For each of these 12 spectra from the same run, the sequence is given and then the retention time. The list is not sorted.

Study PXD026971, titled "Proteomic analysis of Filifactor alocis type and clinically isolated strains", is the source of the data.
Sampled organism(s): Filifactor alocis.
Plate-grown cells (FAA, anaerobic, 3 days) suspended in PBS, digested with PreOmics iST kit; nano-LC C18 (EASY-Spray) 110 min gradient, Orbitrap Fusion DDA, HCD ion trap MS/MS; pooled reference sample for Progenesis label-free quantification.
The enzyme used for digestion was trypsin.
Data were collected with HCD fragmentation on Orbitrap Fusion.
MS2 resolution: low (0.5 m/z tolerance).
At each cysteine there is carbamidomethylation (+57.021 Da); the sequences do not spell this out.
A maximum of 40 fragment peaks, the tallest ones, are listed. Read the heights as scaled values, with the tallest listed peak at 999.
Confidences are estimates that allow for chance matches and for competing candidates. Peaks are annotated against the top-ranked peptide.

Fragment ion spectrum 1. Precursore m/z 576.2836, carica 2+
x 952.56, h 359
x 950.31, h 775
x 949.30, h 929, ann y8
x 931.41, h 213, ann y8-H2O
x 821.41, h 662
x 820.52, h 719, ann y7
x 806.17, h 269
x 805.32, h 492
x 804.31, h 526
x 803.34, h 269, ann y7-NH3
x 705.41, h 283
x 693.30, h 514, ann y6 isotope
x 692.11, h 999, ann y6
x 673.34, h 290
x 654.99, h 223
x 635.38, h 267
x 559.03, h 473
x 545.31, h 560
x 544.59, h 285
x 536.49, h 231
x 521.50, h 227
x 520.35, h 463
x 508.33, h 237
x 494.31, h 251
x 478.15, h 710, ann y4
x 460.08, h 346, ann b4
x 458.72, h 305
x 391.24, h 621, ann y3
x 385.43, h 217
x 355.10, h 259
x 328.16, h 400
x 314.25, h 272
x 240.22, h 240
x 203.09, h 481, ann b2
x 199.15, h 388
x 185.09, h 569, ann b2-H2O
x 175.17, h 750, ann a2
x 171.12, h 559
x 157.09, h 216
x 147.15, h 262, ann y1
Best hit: TTEQDVSPFK, 0.99
Eluted at 45.0 min

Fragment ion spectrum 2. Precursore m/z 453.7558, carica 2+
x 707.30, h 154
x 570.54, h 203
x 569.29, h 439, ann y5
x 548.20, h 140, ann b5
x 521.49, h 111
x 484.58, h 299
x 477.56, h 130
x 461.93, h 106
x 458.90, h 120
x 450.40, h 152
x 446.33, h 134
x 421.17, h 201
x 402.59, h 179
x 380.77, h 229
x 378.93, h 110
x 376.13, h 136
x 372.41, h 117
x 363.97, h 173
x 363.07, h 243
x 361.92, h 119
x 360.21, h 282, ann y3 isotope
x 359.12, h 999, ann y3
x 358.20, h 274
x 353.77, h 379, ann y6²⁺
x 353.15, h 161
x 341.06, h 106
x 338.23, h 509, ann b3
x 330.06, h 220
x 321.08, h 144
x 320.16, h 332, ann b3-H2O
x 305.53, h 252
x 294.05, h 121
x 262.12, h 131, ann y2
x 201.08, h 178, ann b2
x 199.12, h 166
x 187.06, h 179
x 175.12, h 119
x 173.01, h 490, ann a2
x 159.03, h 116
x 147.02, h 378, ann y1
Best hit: SLHPLPDK, 0.99
Eluted at 25.5 min

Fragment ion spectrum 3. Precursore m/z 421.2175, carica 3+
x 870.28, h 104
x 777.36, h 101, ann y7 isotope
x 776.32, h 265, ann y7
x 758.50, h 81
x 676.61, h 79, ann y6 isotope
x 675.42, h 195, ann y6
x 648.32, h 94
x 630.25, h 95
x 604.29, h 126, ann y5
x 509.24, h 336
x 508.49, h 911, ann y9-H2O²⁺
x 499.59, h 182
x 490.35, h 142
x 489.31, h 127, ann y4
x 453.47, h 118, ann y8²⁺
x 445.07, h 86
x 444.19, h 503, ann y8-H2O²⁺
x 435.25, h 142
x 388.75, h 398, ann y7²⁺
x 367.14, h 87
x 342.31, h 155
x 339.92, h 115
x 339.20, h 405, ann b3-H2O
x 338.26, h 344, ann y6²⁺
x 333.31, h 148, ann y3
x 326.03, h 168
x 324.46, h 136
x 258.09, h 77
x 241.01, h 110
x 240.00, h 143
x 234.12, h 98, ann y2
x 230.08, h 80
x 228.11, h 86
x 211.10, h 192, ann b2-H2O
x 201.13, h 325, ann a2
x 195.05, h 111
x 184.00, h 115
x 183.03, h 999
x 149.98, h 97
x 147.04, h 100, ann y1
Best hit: EVQETADRVSK, 0.99
Eluted at 17.9 min

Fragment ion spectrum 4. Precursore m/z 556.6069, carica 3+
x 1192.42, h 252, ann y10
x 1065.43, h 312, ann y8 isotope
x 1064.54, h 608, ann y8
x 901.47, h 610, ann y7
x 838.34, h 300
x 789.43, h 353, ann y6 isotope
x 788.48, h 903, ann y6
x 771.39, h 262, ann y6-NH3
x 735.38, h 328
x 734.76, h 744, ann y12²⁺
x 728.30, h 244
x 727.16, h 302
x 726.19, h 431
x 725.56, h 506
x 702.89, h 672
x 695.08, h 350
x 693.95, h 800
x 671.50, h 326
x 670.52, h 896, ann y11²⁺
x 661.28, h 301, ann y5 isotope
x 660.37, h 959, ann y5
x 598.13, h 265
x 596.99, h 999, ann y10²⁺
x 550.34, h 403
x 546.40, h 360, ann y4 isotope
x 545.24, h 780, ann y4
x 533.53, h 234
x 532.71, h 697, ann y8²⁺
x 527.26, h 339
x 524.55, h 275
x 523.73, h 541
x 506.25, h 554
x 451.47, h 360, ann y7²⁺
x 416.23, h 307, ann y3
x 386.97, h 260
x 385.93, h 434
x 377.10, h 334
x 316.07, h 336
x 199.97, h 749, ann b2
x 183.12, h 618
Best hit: AQEM(ox)GAYLQDELRK, 0.99
Eluted at 54.6 min

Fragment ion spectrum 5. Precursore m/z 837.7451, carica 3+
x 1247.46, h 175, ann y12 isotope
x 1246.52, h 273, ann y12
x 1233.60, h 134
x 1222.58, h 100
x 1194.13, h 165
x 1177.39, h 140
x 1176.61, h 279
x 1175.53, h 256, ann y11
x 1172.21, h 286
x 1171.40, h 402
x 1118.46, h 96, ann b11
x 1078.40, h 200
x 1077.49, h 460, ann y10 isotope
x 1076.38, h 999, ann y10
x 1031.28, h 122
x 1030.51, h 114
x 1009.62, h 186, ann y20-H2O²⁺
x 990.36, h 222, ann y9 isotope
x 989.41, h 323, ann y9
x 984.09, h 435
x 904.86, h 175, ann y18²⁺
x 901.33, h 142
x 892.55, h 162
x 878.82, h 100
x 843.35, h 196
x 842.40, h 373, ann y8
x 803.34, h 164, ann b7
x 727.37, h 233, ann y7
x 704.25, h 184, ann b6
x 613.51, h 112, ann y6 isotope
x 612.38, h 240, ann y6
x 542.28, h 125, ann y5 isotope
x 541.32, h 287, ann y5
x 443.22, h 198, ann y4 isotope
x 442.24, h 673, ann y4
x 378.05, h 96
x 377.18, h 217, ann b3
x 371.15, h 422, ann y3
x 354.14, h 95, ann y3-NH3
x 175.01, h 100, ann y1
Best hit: FNDVDLVGSNGFAVSFDDAVAPVR, 0.99
Eluted at 99.3 min

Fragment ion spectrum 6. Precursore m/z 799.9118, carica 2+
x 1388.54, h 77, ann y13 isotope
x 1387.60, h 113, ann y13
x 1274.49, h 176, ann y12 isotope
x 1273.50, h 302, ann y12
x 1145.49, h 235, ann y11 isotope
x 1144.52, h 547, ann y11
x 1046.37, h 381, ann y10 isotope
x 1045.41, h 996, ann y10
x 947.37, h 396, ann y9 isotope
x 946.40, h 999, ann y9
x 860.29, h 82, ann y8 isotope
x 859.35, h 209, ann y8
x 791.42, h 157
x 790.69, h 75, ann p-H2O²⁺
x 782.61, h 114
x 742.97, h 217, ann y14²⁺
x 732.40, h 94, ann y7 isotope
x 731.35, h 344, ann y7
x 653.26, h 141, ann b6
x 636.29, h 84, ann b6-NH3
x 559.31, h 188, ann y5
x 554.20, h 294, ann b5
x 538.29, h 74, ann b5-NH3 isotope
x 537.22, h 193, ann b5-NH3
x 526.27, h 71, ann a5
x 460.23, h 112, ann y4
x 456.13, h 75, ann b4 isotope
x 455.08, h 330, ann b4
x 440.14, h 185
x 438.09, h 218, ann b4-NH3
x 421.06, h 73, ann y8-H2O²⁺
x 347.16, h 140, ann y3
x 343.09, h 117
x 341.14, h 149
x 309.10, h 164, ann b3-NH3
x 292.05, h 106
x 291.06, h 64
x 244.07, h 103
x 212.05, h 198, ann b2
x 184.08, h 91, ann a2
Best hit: NPNEVVSQGDVITAR, 0.99
Eluted at 51.7 min

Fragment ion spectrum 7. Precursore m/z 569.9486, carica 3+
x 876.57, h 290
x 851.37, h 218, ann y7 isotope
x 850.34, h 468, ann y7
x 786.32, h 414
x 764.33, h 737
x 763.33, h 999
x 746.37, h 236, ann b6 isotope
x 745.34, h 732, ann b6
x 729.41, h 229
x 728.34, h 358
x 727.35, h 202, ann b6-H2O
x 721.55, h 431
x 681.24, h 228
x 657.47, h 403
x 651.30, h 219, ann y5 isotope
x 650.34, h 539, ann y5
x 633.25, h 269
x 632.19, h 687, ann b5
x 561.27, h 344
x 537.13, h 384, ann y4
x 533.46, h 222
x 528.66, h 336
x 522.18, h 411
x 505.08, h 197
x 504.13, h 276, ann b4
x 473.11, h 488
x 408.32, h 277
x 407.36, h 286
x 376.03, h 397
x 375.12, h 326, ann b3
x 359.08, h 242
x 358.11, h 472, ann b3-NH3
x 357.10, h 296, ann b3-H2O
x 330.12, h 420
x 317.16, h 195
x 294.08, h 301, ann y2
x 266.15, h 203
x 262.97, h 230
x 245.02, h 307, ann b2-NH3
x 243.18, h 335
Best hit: M(ox)NIEQILEAIENM(ox)K, 0.99
Eluted at 103.3 min

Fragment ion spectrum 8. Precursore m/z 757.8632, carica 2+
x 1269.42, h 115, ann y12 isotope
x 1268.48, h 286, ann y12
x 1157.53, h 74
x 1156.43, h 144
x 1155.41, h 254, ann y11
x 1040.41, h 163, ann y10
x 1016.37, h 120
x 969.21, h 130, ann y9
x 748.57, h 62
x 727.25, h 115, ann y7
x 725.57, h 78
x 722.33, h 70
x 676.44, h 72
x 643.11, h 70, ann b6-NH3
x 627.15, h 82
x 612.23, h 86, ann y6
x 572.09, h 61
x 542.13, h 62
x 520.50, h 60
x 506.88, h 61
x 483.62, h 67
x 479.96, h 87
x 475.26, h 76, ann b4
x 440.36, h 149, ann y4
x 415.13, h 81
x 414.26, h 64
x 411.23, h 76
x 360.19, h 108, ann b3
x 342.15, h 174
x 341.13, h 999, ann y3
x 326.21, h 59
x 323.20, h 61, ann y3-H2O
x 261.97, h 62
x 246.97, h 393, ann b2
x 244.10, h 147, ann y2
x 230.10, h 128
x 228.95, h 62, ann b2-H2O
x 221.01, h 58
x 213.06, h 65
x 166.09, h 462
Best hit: VM(ox)LDANQDGDVPPK, 0.99
Eluted at 47.0 min

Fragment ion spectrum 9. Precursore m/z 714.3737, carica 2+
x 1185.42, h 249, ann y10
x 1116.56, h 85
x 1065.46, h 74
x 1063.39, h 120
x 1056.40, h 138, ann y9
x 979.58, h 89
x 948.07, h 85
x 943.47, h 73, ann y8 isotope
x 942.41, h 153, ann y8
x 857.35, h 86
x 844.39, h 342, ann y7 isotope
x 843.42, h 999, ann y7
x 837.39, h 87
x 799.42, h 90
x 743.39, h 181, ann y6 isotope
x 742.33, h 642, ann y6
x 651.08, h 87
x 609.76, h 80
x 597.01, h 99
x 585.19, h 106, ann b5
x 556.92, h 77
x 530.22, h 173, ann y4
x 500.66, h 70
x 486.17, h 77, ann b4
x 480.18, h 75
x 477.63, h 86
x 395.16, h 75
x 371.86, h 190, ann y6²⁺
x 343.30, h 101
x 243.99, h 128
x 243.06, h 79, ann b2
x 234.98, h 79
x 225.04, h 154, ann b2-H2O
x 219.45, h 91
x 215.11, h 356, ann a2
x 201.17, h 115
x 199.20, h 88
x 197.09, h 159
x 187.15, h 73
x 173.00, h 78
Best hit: EIENVTPDLLER, 0.99
Eluted at 71.6 min

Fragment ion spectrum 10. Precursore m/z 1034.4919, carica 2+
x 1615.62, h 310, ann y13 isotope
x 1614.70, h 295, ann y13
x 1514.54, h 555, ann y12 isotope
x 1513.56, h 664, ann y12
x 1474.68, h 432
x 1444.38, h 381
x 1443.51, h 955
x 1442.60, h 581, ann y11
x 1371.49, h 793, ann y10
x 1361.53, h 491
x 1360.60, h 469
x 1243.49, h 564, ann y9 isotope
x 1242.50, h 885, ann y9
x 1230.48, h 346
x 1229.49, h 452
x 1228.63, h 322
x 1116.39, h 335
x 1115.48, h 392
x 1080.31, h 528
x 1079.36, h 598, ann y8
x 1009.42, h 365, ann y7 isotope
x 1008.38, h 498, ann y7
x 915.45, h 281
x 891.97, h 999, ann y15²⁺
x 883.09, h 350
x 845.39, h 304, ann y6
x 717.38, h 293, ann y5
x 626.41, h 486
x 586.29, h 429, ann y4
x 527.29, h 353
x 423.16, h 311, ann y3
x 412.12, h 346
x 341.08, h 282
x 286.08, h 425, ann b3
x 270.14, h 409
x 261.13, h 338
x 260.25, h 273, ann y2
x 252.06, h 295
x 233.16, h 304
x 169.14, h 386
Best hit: AVDPATAAEYAYQMYYLK, 0.99
Eluted at 95.6 min

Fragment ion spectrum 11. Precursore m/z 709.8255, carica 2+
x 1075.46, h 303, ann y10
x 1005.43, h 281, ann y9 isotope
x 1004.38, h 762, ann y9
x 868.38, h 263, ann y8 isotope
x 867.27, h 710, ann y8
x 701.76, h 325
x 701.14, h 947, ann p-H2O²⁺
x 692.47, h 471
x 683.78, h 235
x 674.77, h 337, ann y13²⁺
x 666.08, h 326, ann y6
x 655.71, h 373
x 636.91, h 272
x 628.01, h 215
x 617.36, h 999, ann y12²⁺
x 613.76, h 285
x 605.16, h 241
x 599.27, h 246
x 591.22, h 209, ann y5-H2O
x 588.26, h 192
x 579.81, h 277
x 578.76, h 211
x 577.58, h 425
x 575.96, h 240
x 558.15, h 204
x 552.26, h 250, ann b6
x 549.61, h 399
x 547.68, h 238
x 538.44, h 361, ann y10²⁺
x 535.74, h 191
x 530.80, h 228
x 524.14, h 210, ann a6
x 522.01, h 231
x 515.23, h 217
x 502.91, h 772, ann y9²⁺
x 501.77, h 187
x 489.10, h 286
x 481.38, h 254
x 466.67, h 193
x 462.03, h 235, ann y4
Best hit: ANGTAHSNGFEASR, 0.99
Eluted at 16.0 min

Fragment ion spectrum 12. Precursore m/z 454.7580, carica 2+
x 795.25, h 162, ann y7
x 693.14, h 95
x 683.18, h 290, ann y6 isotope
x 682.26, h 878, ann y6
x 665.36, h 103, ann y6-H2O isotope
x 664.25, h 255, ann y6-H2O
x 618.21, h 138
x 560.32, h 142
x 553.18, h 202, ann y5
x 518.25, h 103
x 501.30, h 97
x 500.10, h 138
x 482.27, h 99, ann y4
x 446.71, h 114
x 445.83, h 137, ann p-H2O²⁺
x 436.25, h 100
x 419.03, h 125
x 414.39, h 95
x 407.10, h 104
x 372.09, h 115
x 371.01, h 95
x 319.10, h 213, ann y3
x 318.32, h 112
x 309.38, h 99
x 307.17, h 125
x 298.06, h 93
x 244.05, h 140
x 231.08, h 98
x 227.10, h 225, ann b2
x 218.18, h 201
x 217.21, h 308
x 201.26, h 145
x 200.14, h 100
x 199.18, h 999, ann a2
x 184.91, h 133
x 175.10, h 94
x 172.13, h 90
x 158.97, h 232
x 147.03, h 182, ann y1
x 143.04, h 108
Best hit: LIEAYTAK, 0.99
Eluted at 39.9 min